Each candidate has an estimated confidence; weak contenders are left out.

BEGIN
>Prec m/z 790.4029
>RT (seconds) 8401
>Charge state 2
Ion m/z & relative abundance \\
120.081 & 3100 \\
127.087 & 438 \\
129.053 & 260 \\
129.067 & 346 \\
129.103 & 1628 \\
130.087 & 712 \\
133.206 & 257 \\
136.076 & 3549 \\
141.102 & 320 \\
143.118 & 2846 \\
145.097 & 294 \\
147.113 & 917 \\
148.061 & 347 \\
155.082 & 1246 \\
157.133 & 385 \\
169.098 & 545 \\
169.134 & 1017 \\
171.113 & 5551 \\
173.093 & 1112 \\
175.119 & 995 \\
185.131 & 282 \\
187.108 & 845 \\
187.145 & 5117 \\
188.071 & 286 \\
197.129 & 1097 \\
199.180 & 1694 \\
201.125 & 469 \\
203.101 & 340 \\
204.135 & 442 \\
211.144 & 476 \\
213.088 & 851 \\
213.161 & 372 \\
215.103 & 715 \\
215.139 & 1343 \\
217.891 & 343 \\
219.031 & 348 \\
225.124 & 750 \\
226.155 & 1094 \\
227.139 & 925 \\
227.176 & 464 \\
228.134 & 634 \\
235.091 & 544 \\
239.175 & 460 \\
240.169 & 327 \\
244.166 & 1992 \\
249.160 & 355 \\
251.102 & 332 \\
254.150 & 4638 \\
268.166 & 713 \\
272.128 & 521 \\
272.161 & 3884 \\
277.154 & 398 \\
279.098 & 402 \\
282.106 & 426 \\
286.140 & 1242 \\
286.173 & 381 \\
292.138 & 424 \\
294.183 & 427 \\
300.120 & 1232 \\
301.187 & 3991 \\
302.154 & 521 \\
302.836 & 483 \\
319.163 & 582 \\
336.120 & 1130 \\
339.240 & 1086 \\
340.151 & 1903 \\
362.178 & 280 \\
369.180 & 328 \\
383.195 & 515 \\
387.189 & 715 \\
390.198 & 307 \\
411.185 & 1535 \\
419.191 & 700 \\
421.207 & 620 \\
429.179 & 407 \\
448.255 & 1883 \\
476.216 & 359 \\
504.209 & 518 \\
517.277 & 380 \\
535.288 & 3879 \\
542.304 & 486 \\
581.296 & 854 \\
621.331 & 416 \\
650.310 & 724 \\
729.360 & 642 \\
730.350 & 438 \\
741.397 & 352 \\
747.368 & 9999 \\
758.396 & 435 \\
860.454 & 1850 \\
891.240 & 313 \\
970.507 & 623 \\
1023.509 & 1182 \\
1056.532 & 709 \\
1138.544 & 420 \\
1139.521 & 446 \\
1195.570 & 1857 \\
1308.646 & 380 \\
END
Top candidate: VATLGDYLPDSFGPK [confident, 99%]
Modified residues: none | Calculated mass: 1578.7930 Da | Intensity explained: 71% | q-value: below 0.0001 | Precursor neutral mass: 1578.791 Da
Fragment annotation:
- 147.11: y1+ +K
- 244.17: y2+ +P
- 301.19: y3+ +G
- 448.26: y4+ +F
- 535.29: y5+ +S
- 650.31: y6+ +D
- 747.37: y7+ +P
- 860.45: y8+ +L
- 1023.51: y9+ +Y
- 1138.54: y10+ +D
- 1195.57: y11+ +G
- 1308.65: y12+ +L
- 171.11: b2+ +VA
- 272.16: b3+ +T
- 129.10: y1-H2O+
- 130.09: y1-NH3+
- 226.16: y2-H2O+
- 227.14: y2-NH3+
- 517.28: y5-H2O+
- 729.36: y7-H2O+
- 254.15: b3-H2O+
- 143.12: a2+
- 127.09: internal GP-CO
- 145.10: internal AT-CO
- 155.08: internal GP
- 173.09: internal AT
- 187.15: internal TL-CO
- 197.13: internal TL-H2O
- 211.14: internal LP
- 213.09: internal PD
- 215.14: internal TL
- 249.16: internal YL-CO
- 251.10: internal DY-CO
- 277.15: internal YL
- 279.10: internal DY
- 282.11: internal PDS-H2O
- 286.14: internal LGD
- 300.12: internal PDS
- 336.12: internal GDY
- 387.19: internal TLGD
- 504.21: internal PDSFG
- 120.08: immonium F
- 136.08: immonium Y

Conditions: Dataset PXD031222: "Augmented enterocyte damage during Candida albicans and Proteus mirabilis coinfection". Species listed for the study: Candida albicans and Proteus mirabilis HI4320. Conditions of this sample: strain: HI4320; medium: KBM cell culture medium; treatment: none (unconditioned medium); time: 5 h. The proteins underwent trypsin digestion. Mass spectrometer: Q Exactive HF.